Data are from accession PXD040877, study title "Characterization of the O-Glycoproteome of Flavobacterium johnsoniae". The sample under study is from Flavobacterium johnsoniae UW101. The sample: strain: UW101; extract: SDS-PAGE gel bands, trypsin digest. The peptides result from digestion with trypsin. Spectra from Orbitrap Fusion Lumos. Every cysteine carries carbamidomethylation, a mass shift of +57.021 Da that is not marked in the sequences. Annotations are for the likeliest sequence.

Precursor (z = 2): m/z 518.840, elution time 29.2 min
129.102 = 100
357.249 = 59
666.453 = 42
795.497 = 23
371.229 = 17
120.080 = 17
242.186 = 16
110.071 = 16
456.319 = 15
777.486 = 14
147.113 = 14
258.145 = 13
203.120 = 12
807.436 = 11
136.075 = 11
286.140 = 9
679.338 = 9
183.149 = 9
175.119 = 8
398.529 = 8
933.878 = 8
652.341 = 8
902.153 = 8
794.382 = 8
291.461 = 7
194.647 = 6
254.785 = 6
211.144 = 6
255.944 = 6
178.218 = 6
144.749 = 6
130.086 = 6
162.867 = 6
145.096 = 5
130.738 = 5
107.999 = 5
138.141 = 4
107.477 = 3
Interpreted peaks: y1 +K at 147.113, y3 +PI at 357.249, y4 +V at 456.319, y6 +PI at 666.453, y7 +E at 795.497, b2 +LK at 242.186, b3 +E at 371.229, b7 at 777.486, y1-H2O at 129.102, y1-NH3 at 130.086
Top candidate: LKEPIVPIK (99%)
Modified residues: none | Monoisotopic mass: 1035.6692 Da | Matched intensity: 58% | Backbone bonds with an ion: 6 of 8 | Protein: Restriction endonuclease type II NgoFVII C-terminal B3-like DNA-binding domain-containing protein (Fjoh_0653, A5FM77) | Residues: 259-267 | Measured neutral mass: 1035.665 Da | Order taken from the database: L1-K2, P4-I5